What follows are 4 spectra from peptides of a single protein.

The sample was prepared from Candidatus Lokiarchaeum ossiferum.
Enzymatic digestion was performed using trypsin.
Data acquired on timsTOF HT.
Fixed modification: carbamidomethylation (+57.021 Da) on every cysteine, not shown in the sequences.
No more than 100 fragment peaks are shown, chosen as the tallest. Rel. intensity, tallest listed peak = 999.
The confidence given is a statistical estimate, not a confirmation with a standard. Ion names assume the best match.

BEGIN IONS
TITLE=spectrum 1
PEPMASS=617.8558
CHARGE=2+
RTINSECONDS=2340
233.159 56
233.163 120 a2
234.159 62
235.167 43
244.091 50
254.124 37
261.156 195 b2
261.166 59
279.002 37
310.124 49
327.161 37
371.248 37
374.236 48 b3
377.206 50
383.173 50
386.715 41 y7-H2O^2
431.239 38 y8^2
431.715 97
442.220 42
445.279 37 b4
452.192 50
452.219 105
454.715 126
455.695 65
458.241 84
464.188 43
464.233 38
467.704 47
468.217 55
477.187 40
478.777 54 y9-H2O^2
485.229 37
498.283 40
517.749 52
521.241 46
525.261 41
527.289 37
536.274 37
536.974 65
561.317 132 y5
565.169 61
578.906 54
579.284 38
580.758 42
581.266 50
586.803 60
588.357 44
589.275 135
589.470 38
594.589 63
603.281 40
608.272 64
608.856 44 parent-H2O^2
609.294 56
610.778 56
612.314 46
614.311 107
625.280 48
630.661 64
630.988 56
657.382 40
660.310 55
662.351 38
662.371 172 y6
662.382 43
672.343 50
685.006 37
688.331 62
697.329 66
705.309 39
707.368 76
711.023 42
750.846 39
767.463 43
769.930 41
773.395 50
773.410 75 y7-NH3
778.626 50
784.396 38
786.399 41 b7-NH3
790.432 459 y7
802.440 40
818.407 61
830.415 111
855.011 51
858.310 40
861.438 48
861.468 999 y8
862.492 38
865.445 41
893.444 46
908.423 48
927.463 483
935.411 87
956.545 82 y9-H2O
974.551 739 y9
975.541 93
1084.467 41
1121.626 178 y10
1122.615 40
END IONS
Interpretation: IFIAQTEAITK
Probability: 99%
Runners-up: n/a

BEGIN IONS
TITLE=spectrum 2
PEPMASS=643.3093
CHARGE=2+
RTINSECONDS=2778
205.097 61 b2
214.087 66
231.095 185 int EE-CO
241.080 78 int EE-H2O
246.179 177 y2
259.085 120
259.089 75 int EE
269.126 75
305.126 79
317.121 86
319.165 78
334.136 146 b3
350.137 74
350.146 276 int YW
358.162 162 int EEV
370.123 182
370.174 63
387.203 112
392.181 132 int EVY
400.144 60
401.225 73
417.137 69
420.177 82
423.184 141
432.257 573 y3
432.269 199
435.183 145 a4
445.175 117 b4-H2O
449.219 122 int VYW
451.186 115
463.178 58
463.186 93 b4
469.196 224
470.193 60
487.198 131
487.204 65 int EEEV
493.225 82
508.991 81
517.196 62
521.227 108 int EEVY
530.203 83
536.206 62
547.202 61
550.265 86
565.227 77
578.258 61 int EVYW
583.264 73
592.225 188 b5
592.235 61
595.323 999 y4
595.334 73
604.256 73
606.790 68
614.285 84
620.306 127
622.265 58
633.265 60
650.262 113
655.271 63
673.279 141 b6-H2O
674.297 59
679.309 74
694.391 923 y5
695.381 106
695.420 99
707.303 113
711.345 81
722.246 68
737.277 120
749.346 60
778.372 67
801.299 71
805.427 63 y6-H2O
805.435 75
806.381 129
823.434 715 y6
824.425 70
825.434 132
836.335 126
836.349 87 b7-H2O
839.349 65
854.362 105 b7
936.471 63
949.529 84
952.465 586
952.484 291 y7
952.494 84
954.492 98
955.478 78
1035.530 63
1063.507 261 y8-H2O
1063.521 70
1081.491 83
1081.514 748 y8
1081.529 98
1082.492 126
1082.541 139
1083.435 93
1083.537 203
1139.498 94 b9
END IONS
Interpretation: GFEEEVYWVK
Probability: 99%
Runners-up: n/a

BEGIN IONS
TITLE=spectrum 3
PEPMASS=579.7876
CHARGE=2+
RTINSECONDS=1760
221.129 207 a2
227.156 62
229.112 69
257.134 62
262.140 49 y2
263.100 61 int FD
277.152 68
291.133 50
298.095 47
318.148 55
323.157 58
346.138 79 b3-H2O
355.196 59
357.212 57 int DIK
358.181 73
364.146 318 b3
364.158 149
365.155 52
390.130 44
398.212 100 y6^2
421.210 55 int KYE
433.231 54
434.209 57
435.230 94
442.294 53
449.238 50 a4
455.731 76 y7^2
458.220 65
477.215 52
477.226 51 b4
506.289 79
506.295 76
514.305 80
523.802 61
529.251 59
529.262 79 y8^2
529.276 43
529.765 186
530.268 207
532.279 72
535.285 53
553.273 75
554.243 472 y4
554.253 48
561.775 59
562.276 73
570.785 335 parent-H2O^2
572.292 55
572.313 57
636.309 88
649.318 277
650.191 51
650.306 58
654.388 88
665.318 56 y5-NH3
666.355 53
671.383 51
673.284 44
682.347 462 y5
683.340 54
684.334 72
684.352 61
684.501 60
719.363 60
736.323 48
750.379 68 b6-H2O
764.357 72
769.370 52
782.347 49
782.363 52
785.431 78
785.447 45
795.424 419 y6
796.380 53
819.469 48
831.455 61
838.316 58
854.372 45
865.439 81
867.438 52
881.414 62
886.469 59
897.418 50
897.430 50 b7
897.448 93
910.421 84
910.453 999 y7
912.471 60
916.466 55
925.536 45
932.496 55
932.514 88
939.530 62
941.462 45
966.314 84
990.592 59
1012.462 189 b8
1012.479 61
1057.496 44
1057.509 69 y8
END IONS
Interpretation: TFDIKYEDK
Probability: 99%
Runners-up: n/a

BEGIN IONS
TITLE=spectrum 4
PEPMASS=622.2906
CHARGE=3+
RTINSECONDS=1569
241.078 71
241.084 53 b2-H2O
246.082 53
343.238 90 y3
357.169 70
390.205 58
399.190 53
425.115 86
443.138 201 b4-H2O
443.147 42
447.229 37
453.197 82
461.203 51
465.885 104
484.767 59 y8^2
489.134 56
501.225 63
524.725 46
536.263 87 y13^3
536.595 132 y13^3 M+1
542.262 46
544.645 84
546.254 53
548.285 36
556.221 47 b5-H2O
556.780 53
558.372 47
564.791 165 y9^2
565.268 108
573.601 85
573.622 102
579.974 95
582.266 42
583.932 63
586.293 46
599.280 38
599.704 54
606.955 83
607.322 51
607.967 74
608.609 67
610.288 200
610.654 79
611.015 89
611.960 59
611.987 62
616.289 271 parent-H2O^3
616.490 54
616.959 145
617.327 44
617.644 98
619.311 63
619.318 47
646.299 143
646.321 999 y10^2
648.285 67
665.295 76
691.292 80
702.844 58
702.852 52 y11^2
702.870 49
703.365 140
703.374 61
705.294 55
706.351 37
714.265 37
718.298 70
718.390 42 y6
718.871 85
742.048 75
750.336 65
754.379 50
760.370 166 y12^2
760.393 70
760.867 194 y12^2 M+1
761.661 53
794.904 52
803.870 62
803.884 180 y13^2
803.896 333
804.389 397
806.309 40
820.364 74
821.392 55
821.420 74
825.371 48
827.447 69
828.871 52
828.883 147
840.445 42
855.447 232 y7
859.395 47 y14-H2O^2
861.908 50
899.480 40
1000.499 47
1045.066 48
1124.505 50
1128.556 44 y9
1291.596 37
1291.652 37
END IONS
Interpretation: EESDIYCIHCSKPVK
Probability: 99%
Runners-up: n/a

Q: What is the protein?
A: Proline--tRNA ligase (proS, A0ABY6HV82).

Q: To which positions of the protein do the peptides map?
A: GFEEEVYWVK (107-116), TFDIKYEDK (262-270), IFIAQTEAITK (393-403), EESDIYCIHCSKPVK (487-501).

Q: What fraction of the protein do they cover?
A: covered=45; length=510 residues; coverage=9%